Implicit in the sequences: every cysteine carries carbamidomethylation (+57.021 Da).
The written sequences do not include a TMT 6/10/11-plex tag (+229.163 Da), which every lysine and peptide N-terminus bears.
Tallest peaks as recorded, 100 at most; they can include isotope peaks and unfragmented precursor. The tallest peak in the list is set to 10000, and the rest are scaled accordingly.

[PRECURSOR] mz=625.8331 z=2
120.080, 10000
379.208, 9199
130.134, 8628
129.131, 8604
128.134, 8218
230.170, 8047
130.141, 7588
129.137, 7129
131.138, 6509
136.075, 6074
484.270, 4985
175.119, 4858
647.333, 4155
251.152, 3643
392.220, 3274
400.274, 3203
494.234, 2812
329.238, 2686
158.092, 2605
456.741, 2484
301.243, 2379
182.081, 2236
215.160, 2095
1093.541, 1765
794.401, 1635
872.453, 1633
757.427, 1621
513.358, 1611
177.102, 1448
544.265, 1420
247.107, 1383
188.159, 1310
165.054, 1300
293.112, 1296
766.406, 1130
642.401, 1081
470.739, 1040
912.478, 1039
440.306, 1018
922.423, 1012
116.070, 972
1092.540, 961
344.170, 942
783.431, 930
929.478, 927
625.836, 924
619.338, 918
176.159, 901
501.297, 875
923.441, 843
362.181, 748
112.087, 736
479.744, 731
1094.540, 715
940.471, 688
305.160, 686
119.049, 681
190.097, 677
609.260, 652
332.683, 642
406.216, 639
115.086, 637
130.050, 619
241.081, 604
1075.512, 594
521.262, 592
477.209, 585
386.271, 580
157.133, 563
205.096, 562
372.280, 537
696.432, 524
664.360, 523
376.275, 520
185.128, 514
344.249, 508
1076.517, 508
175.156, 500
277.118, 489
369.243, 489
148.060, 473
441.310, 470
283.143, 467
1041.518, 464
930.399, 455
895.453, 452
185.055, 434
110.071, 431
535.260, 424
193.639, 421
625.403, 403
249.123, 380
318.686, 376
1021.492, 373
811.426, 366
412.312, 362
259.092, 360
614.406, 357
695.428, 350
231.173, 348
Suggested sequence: VALEDDGFR
Conf.: near certain
Theoretical neutral mass: 1249.6506 Da
Precursor mass error: +0.9 ppm
Explained intensity: 58%
Bonds covered: 8 of 8
Source protein: Protein CUSTOS (CUSTOS, Q96C57)
Location: 115-123
Neutral mass: 1249.652 Da
Residues whose order the peaks leave open: none
Fragment annotation: Imm-F at 120.080, y3 at 379.208, tag reporter at 130.134, tag reporter at 129.131, tag reporter at 128.134, tag ion at 230.170, tag reporter at 130.141, tag reporter at 129.137, tag reporter at 131.138, y1 at 175.119, b2 at 400.274, y4 at 494.234, b1 at 329.238, y1-17 at 158.092, a1 at 301.243, b6 at 872.453, b5 at 757.427, b3 at 513.358, b4 at 642.401, y8 at 922.423, b7 at 929.478, y3-17 at 362.181, Imm-R-17 at 112.087, y2-17 at 305.160, y5 at 609.260, y4-17 at 477.209, a2 at 372.280, a4 at 614.406, tag ion isotope at 231.173

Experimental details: The biological source of the sample is Homo sapiens. The sample: strain: KKU-213; material: biliary tract cancer cells; extract: whole proteome. Protease used: trypsin. Note that the instrument was Q Exactive.